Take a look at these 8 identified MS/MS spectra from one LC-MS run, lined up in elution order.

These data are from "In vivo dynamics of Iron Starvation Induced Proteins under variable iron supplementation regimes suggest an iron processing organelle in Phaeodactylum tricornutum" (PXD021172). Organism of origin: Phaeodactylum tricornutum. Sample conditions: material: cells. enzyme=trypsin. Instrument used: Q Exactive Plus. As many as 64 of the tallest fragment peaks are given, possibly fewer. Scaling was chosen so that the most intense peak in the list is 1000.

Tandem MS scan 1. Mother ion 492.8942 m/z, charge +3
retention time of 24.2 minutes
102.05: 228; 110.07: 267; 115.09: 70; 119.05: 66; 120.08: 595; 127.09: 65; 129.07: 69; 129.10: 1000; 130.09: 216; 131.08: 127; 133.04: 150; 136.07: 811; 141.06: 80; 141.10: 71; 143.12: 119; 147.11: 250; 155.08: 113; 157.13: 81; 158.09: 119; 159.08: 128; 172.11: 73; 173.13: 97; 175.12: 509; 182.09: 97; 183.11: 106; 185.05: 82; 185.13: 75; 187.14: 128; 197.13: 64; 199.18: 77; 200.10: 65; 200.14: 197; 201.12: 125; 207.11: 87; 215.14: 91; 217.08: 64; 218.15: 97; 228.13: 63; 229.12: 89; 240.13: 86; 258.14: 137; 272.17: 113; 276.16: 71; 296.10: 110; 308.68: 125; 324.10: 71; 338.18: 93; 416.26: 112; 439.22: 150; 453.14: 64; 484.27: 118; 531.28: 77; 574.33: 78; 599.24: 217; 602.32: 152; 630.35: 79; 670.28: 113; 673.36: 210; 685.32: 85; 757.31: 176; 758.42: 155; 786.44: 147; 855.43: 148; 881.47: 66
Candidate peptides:
1) YKLDEASAC[Carbamidomethyl]YEK	0.99
PTMs: carbamidomethylation on C9 | Chemical formula: C64H97N15O23S | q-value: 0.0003
Matched peaks: 129.10 -> y1-H2O | 136.07 -> Imm-Y | 147.11 -> y1 | 102.05 -> Imm-E | 599.24 -> y4 | 130.09 -> y1-NH3 | 757.31 -> y6 | 439.22 -> y3 | 133.04 -> Imm-C(cam) | 258.14 -> y2-H2O | 670.28 -> y5 | 276.16 -> y2 | 453.14 -> internal C[Carbamidomethyl]YE

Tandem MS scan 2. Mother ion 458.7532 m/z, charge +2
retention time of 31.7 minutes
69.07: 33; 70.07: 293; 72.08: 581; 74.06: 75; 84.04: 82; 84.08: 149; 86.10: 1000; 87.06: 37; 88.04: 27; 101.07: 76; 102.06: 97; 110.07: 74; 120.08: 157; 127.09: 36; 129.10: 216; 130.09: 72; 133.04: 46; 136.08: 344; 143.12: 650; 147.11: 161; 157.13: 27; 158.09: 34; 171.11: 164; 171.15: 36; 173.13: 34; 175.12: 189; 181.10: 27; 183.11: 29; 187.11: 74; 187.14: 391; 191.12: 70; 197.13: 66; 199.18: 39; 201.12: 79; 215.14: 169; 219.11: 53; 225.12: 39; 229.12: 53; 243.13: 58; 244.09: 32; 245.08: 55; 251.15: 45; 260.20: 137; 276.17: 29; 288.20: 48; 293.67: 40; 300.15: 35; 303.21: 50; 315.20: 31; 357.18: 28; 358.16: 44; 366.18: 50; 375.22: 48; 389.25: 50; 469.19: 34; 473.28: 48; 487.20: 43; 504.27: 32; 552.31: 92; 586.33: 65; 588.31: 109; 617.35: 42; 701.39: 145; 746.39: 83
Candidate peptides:
1) AVELEDIK	0.99
PTMs: none | Chemical formula: C40H69N9O15 | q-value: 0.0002
Matched peaks: 86.10 -> Imm-L/I | 143.12 -> a2 | 72.08 -> Imm-V | 129.10 -> y1-H2O | 215.14 -> internal EL-CO | 171.11 -> b2 | 147.11 -> y1 | 84.08 -> Imm-K-NH3 | 260.20 -> y2 | 102.06 -> Imm-E | 746.39 -> y6 | 84.04 -> Imm-E-H2O | 201.12 -> internal VE-CO | 130.09 -> y1-NH3 | 243.13 -> internal EL | 245.08 -> internal ED | 229.12 -> internal VE | 375.22 -> y3 | 358.16 -> internal LED | 487.20 -> internal ELED | 617.35 -> y5 | 225.12 -> internal EL-H2O | 300.15 -> b3 | 504.27 -> y4 | 88.04 -> Imm-D

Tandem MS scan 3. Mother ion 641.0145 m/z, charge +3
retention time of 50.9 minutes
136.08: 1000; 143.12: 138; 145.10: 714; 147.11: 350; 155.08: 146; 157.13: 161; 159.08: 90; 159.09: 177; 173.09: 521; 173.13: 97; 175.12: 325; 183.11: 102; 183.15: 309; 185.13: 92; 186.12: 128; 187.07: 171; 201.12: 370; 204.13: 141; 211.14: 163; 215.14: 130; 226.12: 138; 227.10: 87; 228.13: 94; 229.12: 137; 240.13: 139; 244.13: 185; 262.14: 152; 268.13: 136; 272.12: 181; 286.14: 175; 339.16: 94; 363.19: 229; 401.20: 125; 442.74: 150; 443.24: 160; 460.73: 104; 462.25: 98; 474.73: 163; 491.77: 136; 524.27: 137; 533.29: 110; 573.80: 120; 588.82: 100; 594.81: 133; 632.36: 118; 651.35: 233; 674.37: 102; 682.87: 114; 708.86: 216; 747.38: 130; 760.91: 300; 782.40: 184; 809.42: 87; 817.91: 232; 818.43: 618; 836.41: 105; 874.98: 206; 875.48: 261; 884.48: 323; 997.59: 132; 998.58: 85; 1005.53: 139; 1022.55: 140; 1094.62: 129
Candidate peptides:
1) TAIDGVVDKFKDVAVTDK	0.99
PTMs: none | Chemical formula: C85H141N21O29 | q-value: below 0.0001
Matched peaks: 145.10 -> a2 | 818.43 -> y15²⁺ | 173.09 -> b2 | 147.11 -> y1 | 760.91 -> y14²⁺ | 875.48 -> y8 | 363.19 -> y3 | 874.98 -> y16²⁺ | 244.13 -> y2-H2O | 272.12 -> internal DGV | 286.14 -> internal IDG | 262.14 -> y2 | 155.08 -> b2-H2O | 1022.55 -> y9 | 1005.53 -> y9-NH3 | 747.38 -> y7 | 401.20 -> b4 | 632.36 -> y6 | 682.87 -> y12²⁺ | 533.29 -> y5 | 462.25 -> y4 | 809.42 -> y15-H2O²⁺

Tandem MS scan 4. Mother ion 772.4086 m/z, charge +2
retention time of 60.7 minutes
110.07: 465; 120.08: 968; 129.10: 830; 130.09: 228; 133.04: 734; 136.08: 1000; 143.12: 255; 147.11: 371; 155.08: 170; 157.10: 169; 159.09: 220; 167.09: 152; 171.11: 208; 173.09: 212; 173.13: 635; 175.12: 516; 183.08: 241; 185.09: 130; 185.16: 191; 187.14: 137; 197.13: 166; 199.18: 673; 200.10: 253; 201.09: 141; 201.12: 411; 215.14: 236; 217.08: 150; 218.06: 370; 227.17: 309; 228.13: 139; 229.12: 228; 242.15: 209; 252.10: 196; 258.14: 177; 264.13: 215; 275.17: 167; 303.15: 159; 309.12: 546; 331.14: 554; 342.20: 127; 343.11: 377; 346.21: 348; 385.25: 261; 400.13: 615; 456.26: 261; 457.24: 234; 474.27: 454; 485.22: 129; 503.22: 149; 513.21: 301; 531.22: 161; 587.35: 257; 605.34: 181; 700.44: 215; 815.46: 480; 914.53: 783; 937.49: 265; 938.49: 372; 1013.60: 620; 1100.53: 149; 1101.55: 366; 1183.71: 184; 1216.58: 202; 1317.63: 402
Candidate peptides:
1) EAC[Carbamidomethyl]GLVVDLIQAQK	0.99
PTMs: carbamidomethylation on C3 | Chemical formula: C66H114N18O22S | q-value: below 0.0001
Matched peaks: 129.10 -> y1-H2O | 914.53 -> y8 | 133.04 -> Imm-C(cam) | 1013.60 -> y9 | 400.13 -> b4-H2O | 331.14 -> internal C[Carbamidomethyl]GL | 815.46 -> y7 | 474.27 -> y4 | 343.11 -> b3-H2O | 147.11 -> y1 | 346.21 -> y3 | 513.21 -> b5-H2O | 456.26 -> y4-H2O | 587.35 -> y5 | 183.08 -> b2-H2O | 457.24 -> y4-NH3 | 130.09 -> y1-NH3 | 173.09 -> a2 | 1183.71 -> y11 | 258.14 -> y2-NH3 | 275.17 -> y2 | 531.22 -> b5 | 503.22 -> a5 | 201.09 -> b2 | 342.20 -> internal DLI

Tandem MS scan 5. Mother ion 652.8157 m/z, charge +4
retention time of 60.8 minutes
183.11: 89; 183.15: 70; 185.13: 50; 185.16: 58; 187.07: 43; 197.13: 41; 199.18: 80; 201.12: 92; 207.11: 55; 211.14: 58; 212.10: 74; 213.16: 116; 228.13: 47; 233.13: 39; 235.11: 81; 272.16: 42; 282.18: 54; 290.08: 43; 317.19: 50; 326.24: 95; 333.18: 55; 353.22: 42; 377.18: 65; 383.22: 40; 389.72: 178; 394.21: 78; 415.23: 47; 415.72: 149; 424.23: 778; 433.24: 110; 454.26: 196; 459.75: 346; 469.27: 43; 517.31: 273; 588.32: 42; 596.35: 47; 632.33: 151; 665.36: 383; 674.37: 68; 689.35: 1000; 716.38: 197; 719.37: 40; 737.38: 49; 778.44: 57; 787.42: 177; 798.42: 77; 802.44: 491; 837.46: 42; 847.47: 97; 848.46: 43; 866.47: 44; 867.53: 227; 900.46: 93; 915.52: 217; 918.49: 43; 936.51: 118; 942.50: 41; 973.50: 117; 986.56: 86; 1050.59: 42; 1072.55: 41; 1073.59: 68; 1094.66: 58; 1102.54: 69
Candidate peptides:
1) AISLHSQYIGEFC[Carbamidomethyl]EWAGAYHLR	0.90
PTMs: carbamidomethylation on C13 | Chemical formula: C119H170N32O33S | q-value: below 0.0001
Matched peaks: 716.38 -> y6 | 787.42 -> y7 | 973.50 -> y8 | 900.46 -> b8 | 394.21 -> y7²⁺ | 1102.54 -> y9 | 185.13 -> b2 | 737.38 -> b7 | 272.16 -> b3 | 588.32 -> y4 | 719.37 -> b7-H2O

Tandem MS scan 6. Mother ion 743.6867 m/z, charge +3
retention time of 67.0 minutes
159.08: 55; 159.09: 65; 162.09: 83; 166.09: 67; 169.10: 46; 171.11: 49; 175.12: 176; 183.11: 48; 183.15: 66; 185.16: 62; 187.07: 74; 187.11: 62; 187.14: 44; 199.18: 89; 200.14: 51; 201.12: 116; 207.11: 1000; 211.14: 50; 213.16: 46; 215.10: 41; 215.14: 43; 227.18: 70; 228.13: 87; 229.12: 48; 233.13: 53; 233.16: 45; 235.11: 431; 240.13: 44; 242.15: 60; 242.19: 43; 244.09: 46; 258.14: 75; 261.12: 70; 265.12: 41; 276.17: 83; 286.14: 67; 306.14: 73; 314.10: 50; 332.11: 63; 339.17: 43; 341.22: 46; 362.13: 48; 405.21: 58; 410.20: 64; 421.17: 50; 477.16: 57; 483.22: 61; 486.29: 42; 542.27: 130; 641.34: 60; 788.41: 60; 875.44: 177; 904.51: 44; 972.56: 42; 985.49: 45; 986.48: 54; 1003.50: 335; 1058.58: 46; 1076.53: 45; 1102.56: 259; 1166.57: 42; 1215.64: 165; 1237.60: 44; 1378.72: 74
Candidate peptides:
1) SFADVDDTYLVQSFVHETR	0.99
PTMs: none | Chemical formula: C99H145N25O34 | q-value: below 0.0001
Matched peaks: 207.11 -> a2 | 235.11 -> b2 | 1003.50 -> y8 | 1102.56 -> y9 | 875.44 -> y7 | 175.12 -> y1 | 1215.64 -> y10 | 542.27 -> y4 | 228.13 -> internal VQ | 276.17 -> y2 | 187.07 -> internal AD | 1378.72 -> y11 | 306.14 -> b3 | 286.14 -> internal ADV | 332.11 -> internal DDT | 185.16 -> internal LV-CO | 187.11 -> internal DV-CO | 641.34 -> y5 | 788.41 -> y6 | 405.21 -> y3 | 159.08 -> internal AD-CO | 986.48 -> y8-NH3 | 200.14 -> internal VQ-CO | 421.17 -> b4 | 314.10 -> internal DDT-H2O | 213.16 -> internal LV | 341.22 -> internal LVQ | 985.49 -> y8-H2O | 215.10 -> internal DV | 265.12 -> internal TY

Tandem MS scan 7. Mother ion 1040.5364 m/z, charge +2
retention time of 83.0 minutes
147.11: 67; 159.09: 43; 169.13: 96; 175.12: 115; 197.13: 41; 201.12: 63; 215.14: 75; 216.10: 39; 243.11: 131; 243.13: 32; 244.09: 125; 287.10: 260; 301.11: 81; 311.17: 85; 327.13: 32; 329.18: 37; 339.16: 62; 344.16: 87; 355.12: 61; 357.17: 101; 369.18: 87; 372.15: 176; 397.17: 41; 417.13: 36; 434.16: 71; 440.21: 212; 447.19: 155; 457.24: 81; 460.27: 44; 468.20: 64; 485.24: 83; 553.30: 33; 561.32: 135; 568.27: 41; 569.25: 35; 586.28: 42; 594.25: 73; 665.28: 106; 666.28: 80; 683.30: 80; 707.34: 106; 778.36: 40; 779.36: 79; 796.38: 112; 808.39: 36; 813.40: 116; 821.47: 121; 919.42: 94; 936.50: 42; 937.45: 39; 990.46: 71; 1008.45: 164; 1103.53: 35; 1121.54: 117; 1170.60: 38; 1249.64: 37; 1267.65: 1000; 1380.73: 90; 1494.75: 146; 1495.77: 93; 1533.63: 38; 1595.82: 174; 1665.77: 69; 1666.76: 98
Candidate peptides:
1) AGNELTNLPSFDFLTEAIK	0.99
PTMs: none | Chemical formula: C94H146N22O31 | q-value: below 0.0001
Matched peaks: 1267.65 -> y11 | 372.15 -> b4 | 1595.82 -> y14 | 447.19 -> internal PSFD | 561.32 -> y5 | 243.11 -> b3 | 244.09 -> internal NE | 821.47 -> y7 | 813.40 -> b8 | 796.38 -> b8-NH3 | 707.34 -> internal PSFDFL | 357.17 -> internal NEL | 1380.73 -> y12 | 344.16 -> a4 | 311.17 -> internal LTN-H2O | 485.24 -> b5 | 301.11 -> internal GNE | 457.24 -> a5 | 683.30 -> b7-NH3 | 215.14 -> internal LT | 147.11 -> y1 | 468.20 -> b5-NH3 | 339.16 -> internal NEL-H2O | 355.12 -> b4-NH3 | 460.27 -> y4 | 936.50 -> y8 | 586.28 -> b6 | 568.27 -> b6-H2O | 197.13 -> internal LT-H2O | 216.10 -> internal TN | 1170.60 -> y10 | 329.18 -> internal LTN | 1249.64 -> y11-H2O | 569.25 -> b6-NH3

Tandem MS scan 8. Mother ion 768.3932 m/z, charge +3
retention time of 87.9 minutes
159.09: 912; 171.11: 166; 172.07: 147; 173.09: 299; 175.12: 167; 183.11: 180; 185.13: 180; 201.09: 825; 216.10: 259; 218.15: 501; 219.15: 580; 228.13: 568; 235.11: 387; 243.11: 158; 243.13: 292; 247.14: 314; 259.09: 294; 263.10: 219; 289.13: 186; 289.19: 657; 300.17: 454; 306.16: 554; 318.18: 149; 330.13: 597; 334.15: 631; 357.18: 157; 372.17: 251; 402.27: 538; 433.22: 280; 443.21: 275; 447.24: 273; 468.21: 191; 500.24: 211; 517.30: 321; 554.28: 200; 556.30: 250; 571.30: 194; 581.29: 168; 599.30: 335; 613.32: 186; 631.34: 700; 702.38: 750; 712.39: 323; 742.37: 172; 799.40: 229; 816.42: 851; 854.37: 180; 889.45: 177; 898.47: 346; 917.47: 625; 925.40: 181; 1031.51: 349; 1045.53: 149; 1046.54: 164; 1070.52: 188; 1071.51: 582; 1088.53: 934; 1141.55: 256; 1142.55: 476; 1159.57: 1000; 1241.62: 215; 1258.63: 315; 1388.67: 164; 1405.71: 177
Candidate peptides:
1) GVAEELLWFVAGNTNANDLAAK	0.99
PTMs: none | Chemical formula: C103H159N27O33 | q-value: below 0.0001
Matched peaks: 1159.57 -> y12 | 1088.53 -> y11 | 159.09 -> Imm-W | 816.42 -> y8 | 201.09 -> internal AE | 702.38 -> y7 | 631.34 -> y6 | 289.19 -> y3 | 334.15 -> internal WF | 917.47 -> y9 | 330.13 -> internal AEE | 1071.51 -> y11-NH3 | 219.15 -> internal FV-CO | 228.13 -> b3 | 306.16 -> internal WF-CO | 402.27 -> y4 | 218.15 -> y2 | 1142.55 -> y12-NH3 | 300.17 -> internal LW | 1031.51 -> y10 | 898.47 -> b8 | 599.30 -> b6 | 712.39 -> b7 | 517.30 -> y5 | 1258.63 -> y13 | 247.14 -> internal FV | 173.09 -> internal AE-CO | 259.09 -> internal EE | 243.13 -> internal EL | 433.22 -> internal WFV | 443.21 -> internal AEEL | 447.24 -> internal LWF | 216.10 -> internal NT | 1141.55 -> y12-H2O | 372.17 -> internal EEL | 799.40 -> y8-NH3 | 1241.62 -> y13-NH3 | 468.21 -> b5-H2O | 1070.52 -> y11-H2O | 613.32 -> y6-H2O | 185.13 -> internal LA | 1405.71 -> y14 | 581.29 -> b6-H2O | 171.11 -> internal VA | 1046.54 -> b9+i | 1388.67 -> y14-NH3 | 243.11 -> internal AGN | 357.18 -> b4 | 1045.53 -> b9 | 318.18 -> internal FVA | 172.07 -> internal GN